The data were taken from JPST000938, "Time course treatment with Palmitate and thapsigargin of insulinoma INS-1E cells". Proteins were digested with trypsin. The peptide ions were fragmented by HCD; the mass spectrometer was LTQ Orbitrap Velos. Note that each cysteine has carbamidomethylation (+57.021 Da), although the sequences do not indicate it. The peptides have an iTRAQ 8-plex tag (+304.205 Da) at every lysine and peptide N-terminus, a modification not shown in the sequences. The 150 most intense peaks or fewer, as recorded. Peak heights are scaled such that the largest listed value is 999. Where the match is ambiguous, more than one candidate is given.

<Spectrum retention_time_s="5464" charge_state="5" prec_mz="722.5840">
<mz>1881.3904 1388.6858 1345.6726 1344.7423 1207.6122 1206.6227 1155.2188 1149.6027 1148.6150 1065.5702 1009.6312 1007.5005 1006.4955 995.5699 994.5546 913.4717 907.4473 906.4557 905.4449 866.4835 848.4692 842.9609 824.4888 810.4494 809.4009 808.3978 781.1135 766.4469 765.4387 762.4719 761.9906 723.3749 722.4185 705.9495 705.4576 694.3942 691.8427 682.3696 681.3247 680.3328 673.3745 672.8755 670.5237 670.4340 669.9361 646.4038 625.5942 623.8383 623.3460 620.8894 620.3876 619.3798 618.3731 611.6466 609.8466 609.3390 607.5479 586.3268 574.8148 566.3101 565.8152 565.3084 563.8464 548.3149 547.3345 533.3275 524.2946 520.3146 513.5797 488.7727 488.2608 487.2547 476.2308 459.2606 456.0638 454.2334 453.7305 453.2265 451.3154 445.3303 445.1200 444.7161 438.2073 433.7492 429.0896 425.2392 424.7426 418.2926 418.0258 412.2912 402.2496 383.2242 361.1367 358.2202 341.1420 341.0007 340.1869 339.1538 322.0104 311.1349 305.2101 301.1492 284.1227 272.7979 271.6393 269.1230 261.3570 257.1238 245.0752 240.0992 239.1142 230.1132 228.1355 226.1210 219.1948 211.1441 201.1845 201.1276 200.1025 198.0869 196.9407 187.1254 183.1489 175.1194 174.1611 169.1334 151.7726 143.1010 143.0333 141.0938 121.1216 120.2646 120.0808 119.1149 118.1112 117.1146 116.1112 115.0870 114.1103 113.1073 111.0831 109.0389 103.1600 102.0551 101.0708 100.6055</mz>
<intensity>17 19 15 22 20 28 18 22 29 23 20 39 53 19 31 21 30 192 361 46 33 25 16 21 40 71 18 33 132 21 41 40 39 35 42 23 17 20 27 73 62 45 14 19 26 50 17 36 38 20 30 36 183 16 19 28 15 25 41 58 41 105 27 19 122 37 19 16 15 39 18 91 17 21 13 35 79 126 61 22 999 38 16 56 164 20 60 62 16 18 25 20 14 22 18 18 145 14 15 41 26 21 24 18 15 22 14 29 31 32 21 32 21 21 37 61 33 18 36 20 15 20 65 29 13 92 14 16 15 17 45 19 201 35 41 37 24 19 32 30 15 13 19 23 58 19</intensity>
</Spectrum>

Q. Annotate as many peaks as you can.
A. 101.0708: Q immonium, 102.0551: E immonium, 113.1073: reporter ion, 114.1103: reporter ion, 116.1112: reporter ion, 117.1146: reporter ion, 118.1112: reporter ion, 119.1149: reporter ion, 121.1216: reporter ion, 175.1194: y1, 301.1492: internal TQA, 305.2101: whole tag, 340.1869: internal PLE, 341.1420: internal PQD, 402.2496: y3, 418.2926: b1, 444.7161: y7-NH3++, 453.2265: y7++, 453.7305: y7++ iso1, 454.2334: y7++ iso2, 487.2547: internal PLEF, 488.2608: internal PLEF iso1, 547.3345: b2, 565.3084: y4, 566.3101: y4 iso1, 586.3268: internal PLEFV, 618.3731: b3, 619.3798: b3 iso1, 620.3876: b3 iso2, 680.3328: y5, 681.3247: y5 iso1, 765.4387: b4, 766.4469: b4 iso1, 808.3978: y6, 809.4009: y6 iso1, 848.4692: b5-H2O, 866.4835: b5, 905.4449: y7, 906.4557: y7 iso1, 907.4473: y7 iso2, 994.5546: b6, 995.5699: b6 iso1, 1006.4955: y8, 1007.5005: y8 iso1, 1065.5702: b7, 1148.6150: b8-H2O, 1149.6027: b8-NH3, 1206.6227: y10, 1207.6122: y10 iso1, 1344.7423: b10-H2O, 1388.6858: y12-NH3

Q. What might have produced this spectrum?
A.
1. LEAFTQATPVPLEFVQQAQSLTPQDYNLR [99%]

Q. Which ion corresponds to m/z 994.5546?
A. m/z 994.5546 is labelled b6, which refers to the first 6 residues (LEAFTQ), charge 1+.

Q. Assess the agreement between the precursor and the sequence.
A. We calculate m/z 722.5839, so the error is +0.2 ppm.